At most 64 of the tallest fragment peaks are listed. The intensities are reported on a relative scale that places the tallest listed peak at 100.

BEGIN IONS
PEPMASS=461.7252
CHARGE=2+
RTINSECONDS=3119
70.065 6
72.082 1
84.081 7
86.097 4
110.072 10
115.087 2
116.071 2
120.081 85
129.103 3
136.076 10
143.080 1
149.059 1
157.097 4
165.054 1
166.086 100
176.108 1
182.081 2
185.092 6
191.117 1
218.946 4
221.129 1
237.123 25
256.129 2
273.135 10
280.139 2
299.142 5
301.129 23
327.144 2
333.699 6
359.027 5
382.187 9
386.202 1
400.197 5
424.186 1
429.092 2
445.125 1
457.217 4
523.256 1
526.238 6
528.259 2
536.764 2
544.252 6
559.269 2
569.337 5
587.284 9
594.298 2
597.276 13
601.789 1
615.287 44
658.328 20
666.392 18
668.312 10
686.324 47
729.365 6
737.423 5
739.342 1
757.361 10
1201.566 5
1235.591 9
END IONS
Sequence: HYVGSAAAF
Reliability: 99%
Modified residues: none
Chemical formula: C43H59N11O12
Mass error: +1.5 ppm
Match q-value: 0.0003
Organism: Homo sapiens
Measured neutral mass: 921.436 Da
Marked peaks:
72.082: immonium V
110.072: immonium H
115.087: int. AA-CO
120.081: immonium F
129.103: int. VG-CO
136.076: immonium Y
143.080: int. AA
157.097: int. VG
166.086: y1
237.123: y2
273.135: a2
299.142: b6-H2O++
301.129: b2
382.187: b3-H2O
400.197: b3
457.217: b4
526.238: b5-H2O
544.252: b5
597.276: b6-H2O
615.287: b6
658.328: a7
668.312: b7-H2O
686.324: b7
729.365: a8
757.361: b8

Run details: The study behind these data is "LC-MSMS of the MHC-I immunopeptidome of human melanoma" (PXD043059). Taxon: Homo sapiens. Sample details: extract: MHC class I immunoprecipitated peptides. Note that the peptides were measured with no protease digestion. Spectrometer: orbitrap.